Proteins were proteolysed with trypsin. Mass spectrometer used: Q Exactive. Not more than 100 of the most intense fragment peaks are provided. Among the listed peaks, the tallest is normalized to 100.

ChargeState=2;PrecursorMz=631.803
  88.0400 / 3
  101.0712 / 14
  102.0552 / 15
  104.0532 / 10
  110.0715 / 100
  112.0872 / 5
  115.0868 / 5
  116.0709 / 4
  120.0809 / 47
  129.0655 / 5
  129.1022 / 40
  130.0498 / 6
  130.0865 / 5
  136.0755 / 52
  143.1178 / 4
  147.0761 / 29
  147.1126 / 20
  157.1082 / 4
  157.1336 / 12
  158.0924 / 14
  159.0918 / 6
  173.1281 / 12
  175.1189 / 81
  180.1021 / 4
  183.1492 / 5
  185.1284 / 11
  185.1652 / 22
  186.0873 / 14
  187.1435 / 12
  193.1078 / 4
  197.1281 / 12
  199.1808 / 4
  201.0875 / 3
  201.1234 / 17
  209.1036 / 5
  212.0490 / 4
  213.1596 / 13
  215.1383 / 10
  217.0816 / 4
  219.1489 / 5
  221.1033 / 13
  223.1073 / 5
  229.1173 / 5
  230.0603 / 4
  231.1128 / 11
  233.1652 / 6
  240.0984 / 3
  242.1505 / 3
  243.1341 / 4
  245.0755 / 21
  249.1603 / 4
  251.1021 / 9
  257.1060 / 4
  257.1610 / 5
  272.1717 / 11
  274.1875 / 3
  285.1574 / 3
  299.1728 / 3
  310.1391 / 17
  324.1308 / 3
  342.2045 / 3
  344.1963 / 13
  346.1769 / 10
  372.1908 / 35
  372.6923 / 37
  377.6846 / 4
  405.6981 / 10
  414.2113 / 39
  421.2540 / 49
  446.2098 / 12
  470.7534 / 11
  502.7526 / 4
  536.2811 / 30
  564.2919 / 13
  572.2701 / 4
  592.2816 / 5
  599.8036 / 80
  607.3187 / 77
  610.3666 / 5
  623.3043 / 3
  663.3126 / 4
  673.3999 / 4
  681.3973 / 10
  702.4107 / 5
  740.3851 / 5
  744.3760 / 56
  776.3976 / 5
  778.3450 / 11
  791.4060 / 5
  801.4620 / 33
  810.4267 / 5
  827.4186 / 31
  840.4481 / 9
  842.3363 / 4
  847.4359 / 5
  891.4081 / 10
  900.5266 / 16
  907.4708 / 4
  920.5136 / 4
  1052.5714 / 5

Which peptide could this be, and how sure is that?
{"[-17.0265]-QFIM[+15.9949]HADFVR": "99%"}

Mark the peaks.
88.04: immonium D, 101.07: immonium Q, 104.05: immonium M, 110.07: immonium H, 112.09: immonium R-NH3, 120.08: immonium F, 157.11: y1-H2O, 158.09: y1-NH3, 175.12: y1, 209.10: HA internal, 231.11: a2, 257.16: y2-NH3, 274.19: y2, 324.13: HAD internal, 344.20: a3, 372.19: b3, 372.69: y6^2, 414.21: y7-CH4SO^2, 421.25: y3, 446.21: y7^2, 470.75: y8-CH4SO^2, 502.75: y8^2, 536.28: y4, 599.80: precursor-CH4SO^2, 607.32: y5, 744.38: y6, 778.35: b7-CH4SO, 827.42: y7-CH4SO, 891.41: y7